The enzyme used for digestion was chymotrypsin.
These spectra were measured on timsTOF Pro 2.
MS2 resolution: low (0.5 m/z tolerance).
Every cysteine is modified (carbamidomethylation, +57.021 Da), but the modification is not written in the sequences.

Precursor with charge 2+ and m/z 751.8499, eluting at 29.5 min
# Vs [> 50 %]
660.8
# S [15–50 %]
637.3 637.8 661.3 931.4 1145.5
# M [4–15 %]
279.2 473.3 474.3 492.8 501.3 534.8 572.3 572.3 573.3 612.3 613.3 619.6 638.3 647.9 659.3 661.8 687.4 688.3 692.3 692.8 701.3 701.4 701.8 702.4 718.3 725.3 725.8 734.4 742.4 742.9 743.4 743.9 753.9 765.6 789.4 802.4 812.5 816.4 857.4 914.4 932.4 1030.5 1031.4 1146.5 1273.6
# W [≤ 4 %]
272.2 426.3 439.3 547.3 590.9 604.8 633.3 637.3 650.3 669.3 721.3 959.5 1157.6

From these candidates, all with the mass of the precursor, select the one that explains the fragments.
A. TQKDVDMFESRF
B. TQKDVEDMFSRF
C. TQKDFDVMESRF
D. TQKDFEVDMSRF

B fits best.

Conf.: 0.99
Marked peaks:
473.3  b_4
572.3  b_5
637.3  y_10^2
687.4  y_5
701.3  b_6
742.9  p-18^2
802.4  y_6
816.4  b_7
914.4  y_7-17
931.4  y_7
932.4  y_7 M+1
1030.5  y_8
1031.4  y_8 M+1
1145.5  y_9
1146.5  y_9 M+1
1273.6  y_10